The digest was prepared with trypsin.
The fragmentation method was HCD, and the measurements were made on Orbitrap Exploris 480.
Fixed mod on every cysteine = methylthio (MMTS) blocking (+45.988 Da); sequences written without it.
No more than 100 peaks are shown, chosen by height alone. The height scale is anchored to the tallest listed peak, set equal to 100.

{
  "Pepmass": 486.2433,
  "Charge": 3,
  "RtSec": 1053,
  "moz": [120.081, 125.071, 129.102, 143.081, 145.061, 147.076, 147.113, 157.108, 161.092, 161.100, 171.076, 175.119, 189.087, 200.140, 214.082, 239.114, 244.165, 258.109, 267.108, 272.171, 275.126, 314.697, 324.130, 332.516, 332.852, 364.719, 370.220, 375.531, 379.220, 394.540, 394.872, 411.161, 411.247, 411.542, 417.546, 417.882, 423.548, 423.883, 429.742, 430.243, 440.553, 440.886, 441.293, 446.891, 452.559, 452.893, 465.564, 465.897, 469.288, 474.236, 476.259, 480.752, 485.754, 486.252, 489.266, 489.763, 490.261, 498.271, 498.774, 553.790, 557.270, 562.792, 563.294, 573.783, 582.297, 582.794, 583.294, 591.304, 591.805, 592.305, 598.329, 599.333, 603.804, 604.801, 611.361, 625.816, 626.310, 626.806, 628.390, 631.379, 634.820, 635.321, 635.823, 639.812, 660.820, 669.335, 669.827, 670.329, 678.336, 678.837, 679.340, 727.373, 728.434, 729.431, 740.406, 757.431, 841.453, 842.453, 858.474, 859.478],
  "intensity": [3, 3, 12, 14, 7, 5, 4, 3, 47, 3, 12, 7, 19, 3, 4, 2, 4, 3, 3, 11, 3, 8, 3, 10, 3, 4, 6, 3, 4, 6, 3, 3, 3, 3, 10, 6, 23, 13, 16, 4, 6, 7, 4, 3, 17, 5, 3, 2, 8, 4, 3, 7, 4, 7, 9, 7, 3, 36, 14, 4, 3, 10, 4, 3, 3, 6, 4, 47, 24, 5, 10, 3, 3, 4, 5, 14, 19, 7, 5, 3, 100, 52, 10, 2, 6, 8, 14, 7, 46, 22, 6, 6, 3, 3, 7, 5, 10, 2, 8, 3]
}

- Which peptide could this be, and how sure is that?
  TSSGEHTESLRPR
Confidence: 0.99
Competing matches: nothing close

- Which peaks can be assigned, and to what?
  int(SG) (145.06) | y1-H2O (157.11) | a2 (161.09) | b2-H2O (171.08) | y1 (175.12) | b2 (189.09) | int(HT) (239.11) | b3-H2O (258.11) | int(EH) (267.11) | y2 (272.17) | y5++ (314.70) | int(GEH) (324.13) | y6++ (379.22) | y10+++ (394.54) | y10+++ M+1 (394.87) | int(SGEH) (411.16) | y3-NH3 (411.25) | y11+++ (423.55) | y11+++ M+1 (423.88) | y7++ (429.74) | y7++ M+1 (430.24) | y12+++ (452.56) | y12+++ M+1 (452.89) | y8-H2O++ (489.27) | y8++ (498.27) | y8++ M+1 (498.77) | y9-H2O++ (553.79) | y9++ (562.79) | y9++ M+1 (563.29) | y10-H2O++ (582.30) | y10-NH3++ (582.79) | y10-NH3++ M+1 (583.29) | y10++ (591.30) | y10++ M+1 (591.81) | y10++ M+2 (592.31) | y5-NH3 (611.36) | y11-H2O++ (625.82) | y11-NH3++ (626.31) | y11-NH3++ M+1 (626.81) | y5 (628.39) | y11++ (634.82) | y11++ M+1 (635.32) | y11++ M+2 (635.82) | y12-H2O++ (669.34) | y12-NH3++ (669.83) | y12-NH3++ M+1 (670.33) | y12++ (678.34) | y12++ M+1 (678.84) | y12++ M+2 (679.34) | y6-NH3 (740.41) | y6 (757.43) | y7-NH3 (841.45) | y7-NH3 M+1 (842.45) | y7 (858.47) | y7 M+1 (859.48)